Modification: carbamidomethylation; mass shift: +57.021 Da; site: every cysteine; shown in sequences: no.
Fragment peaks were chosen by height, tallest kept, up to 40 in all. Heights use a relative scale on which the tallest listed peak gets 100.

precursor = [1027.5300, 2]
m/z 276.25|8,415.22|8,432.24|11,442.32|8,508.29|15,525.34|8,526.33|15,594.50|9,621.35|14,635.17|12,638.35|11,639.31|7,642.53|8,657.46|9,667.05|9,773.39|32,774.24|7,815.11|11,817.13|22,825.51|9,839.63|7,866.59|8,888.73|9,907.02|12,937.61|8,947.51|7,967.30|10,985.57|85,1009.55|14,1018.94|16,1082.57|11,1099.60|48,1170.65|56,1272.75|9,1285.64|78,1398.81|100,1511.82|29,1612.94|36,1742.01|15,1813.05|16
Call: QLAETILDANPDNQVGVTR - 0.99
Molecular formula: C86H144N26O32 | Monoisotopic mass: 2053.0440 Da | Precursor error: +0.7 ppm | Share of listed intensity explained: 78% | Bond coverage: 13 of 18 | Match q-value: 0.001 | Precursor neutral mass: 2053.045 Da | Residues whose order the peaks leave open: Q1-L2, N13-V15, G16-V17, T18-R19
Ion assignments:
* 276.25 = y(2)
* 415.22 = y(4)-NH3
* 432.24 = y(4)
* 442.32 = b(4)
* 525.34 = b(5)-H2O
* 526.33 = b(5)-NH3
* 638.35 = b(6)-H2O
* 642.53 = y(6)-NH3
* 773.39 = y(7)
* 774.24 = y(7) iso1
* 866.59 = b(8)-H2O
* 888.73 = y(8)
* 907.02 = y(17)^2
* 937.61 = b(9)-H2O
* 985.57 = y(9)
* 1082.57 = y(10)-NH3
* 1099.60 = y(10)
* 1170.65 = y(11)
* 1285.64 = y(12)
* 1398.81 = y(13)
* 1511.82 = y(14)
* 1612.94 = y(15)
* 1742.01 = y(16)
* 1813.05 = y(17)

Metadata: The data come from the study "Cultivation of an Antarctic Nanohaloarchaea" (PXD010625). Conditions of this sample: run type: fraction series; organism: Candidatus Nanohaloarchaeum antarcticus with Halorubrum lacusprofundi (enrichment co-culture); material: cells (whole cell protein extract); extract: SDS-PAGE gel slice, in-gel trypsin digest; fraction: gel slice above 315 kDa. Proteins were cut into peptides with trypsin. MS used: Orbitrap Fusion Lumos. Fragment tolerance: 0.5 m/z.